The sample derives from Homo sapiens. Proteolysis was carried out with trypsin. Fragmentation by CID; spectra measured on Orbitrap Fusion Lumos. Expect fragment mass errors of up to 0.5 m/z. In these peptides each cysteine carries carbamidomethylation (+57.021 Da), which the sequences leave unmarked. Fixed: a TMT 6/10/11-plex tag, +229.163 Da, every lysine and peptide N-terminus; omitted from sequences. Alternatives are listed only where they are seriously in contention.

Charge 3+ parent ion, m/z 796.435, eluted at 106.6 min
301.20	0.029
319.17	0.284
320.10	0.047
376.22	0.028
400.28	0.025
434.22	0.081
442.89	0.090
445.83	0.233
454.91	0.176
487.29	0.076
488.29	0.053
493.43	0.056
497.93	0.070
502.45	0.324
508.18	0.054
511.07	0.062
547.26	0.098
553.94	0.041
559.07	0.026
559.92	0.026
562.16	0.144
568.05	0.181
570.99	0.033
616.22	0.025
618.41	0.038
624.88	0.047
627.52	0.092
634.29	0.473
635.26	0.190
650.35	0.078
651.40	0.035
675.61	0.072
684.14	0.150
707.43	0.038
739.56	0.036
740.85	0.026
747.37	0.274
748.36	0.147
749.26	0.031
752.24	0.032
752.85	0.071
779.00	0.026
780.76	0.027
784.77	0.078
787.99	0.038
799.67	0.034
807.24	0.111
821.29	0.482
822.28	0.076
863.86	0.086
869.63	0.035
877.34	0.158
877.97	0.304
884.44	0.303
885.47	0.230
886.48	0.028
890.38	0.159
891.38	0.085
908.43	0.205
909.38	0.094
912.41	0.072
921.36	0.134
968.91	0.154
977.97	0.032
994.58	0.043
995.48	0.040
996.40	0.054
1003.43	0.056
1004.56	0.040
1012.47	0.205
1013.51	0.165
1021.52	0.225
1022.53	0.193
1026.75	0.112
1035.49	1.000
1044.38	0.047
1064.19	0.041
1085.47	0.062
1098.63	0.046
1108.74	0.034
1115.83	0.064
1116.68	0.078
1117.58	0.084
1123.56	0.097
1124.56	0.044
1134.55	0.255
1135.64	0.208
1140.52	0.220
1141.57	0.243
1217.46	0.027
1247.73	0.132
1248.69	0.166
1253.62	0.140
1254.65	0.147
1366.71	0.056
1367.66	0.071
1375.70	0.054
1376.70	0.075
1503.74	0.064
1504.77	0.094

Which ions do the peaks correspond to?
y3 319.17 | y4 434.22 | y5 547.26 | y6 634.29 | y7 747.37 | y8 884.44 | y8²⁺ 442.89 | y9 1012.47 | y10 1140.52 | y10²⁺ 570.99 | y11 1253.62 | y11²⁺ 627.52 | y12 1366.71 | y12²⁺ 684.14 | y16²⁺ 869.63 | b1 301.20 | b3 487.29 | b4 650.35 | b5 707.43 | b7 908.43 | b7²⁺ 454.91 | b8 1021.52 | b9 1134.55 | b10 1247.73 | b11 1375.70 | b12 1503.74 | b14²⁺ 877.97 | b15²⁺ 921.36 | b17²⁺ 1035.49 | y10-NH3 1123.56 | b7-H2O 890.38 | b9-H2O 1116.68 | b9-NH3 1117.58 | b13²⁺ or b6 821.29 | y6+i 635.26 | b4+i 651.40 | y7+i 748.36 | b7+i 909.38 | y9+i 1013.51 | y10-NH3+i 1124.56 | b9+i 1135.64

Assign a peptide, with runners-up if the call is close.
ASVYGNSILIQQHISIDGSR (confident, 99%)